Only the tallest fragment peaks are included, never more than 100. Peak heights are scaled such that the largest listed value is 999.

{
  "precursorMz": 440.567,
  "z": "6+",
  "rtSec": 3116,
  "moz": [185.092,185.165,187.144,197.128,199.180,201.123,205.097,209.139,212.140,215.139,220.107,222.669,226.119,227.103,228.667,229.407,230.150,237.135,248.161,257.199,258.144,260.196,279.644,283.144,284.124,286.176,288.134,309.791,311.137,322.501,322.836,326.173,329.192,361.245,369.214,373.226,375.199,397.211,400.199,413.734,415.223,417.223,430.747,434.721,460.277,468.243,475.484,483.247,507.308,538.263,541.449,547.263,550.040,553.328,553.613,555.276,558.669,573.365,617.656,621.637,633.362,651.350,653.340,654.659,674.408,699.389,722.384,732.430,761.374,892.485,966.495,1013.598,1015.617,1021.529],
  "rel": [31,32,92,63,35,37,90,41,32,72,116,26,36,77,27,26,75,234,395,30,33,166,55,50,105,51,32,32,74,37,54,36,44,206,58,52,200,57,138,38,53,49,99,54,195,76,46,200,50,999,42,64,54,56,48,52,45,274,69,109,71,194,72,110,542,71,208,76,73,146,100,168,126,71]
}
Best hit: VHYFVDKADEKKWEGQIGFITK (90%)
Chemical formula: C124H184N30O34 | Theoretical neutral mass: 2637.3591 Da | Bonds covered: 7 of 21 | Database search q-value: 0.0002 | Protein's organism: Candida albicans | Measured neutral mass: 2637.358 Da
Marked peaks: y2 = 248.161 | y3 = 361.245 | b2 = 237.135 | b3 = 400.199 | b4 = 547.263 | b6 = 761.374 | b9++ = 538.263 | y2-H2O = 230.150 | a2 = 209.139
Probable second peptide in the scan: LSPEGIAIYAER (3+), giving b2 = 201.123 | y3 = 375.199 | y5 = 651.350 | y6 = 722.384 | y8 = 892.485 | y9 = 1021.529

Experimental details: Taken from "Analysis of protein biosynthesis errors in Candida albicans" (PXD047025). The origin of the sample is Candida albicans. Sample details: strain: T0; genotype: wild type; material: cells; medium: YPD; time: exponential phase (OD 1.0-1.5). The protease here was trypsin. For these measurements the instrument was Q Exactive.